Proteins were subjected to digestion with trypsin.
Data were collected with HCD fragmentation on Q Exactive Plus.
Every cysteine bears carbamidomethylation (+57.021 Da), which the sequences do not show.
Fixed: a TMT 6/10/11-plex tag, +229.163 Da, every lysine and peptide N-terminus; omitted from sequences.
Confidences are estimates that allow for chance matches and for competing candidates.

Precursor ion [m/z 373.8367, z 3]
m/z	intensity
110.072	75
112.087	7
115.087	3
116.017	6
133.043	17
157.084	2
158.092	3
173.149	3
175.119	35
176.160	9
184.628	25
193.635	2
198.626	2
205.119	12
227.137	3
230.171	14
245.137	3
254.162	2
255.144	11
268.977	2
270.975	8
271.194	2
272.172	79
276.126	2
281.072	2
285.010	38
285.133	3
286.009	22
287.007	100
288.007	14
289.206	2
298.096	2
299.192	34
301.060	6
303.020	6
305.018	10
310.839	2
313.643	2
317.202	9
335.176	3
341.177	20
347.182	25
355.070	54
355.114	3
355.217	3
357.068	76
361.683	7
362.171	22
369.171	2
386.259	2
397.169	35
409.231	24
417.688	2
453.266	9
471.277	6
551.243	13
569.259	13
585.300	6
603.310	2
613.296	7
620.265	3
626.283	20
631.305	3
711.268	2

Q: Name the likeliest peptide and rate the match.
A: S[Phospho]PGCHPR - secure

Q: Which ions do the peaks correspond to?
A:
175.119: y1
272.172: y2
409.231: y3
205.119: y3 2+
569.259: y4
285.133: y4 2+
626.283: y5
313.643: y5 2+
362.171: y6 2+
397.169: b1
551.243: b3
711.268: b4
158.092: y1-NH3
254.162: y2-H2O
255.144: y2-NH3
453.266: b3-H3PO4
613.296: b4-H3PO4
369.171: a1
341.177: p-H3PO4 3+
298.096: int CH
110.072: H immonium
112.087: R-NH3 immonium
133.043: C(cam) immonium
230.171: cleaved tag

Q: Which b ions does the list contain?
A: b1, b3 and b4.

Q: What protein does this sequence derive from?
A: Zinc finger protein 768 (Znf768, Q8R0T2), residues 128 to 134; it is shared, with other genes numbering 1.